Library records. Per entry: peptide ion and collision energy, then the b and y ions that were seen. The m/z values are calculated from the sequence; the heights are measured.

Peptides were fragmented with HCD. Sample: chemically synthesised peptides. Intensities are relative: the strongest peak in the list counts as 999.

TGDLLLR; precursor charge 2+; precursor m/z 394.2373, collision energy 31
159.076 474 b2
175.119 283 y1
274.103 528 b3
288.203 294 y2
387.187 54 b4
401.287 644 y3
514.371 722 y4
629.398 849 y5
686.420 999 y6

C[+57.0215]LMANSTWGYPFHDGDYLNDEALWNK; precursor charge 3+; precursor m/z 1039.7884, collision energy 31
147.113 127 y1
261.156 430 y2
274.122 999 b2
405.162 689 b3
447.235 489 y3
476.200 166 b4
560.319 151 y4
631.356 113 y5
760.399 181 y6
845.379 80 y14++
967.439 241 y16++
989.469 112 y8
1048.971 81 y17++
1077.482 199 y18++
1102.553 89 y9
1265.616 176 y10
1357.101 77 y23++
1552.691 89 y13
1689.750 97 y14
1933.871 79 y16

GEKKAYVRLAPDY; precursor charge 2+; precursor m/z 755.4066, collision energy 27
187.071 40 b2
315.166 100 b3
394.161 530 y3
443.261 168 b4
514.298 189 b5
558.830 149 b10++
598.327 129 y10++
607.356 55 b11++
662.375 473 y11++
664.870 427 b12++
677.362 83 b6
734.383 127 y6
776.430 69 b7
833.452 153 y7
996.515 385 y8
1045.615 66 b9
1067.552 999 y9
1116.652 436 b10
1195.647 418 y10

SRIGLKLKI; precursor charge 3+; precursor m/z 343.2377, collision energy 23
132.102 336 y1
207.627 20 b4++
244.140 128 b2
251.192 95 y4++
260.197 220 y2
264.169 14 b5++
307.734 65 y5++
336.244 25 y6++
357.224 38 b3
373.281 292 y3
384.758 198 b7++
392.786 31 y7++
414.246 566 b4
448.806 999 b8++
501.376 309 y4
527.330 634 b5
614.460 35 y5
655.425 253 b6
671.481 25 y6
768.509 342 b7

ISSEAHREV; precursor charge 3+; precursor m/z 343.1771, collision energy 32
118.086 17 y1
201.123 25 b2
270.648 239 y4++
306.167 229 y5++
370.688 56 y6++
403.230 369 y3
414.204 171 y7++
457.720 88 y8++
540.289 685 y4
611.326 999 y5
740.369 515 y6
827.401 126 y7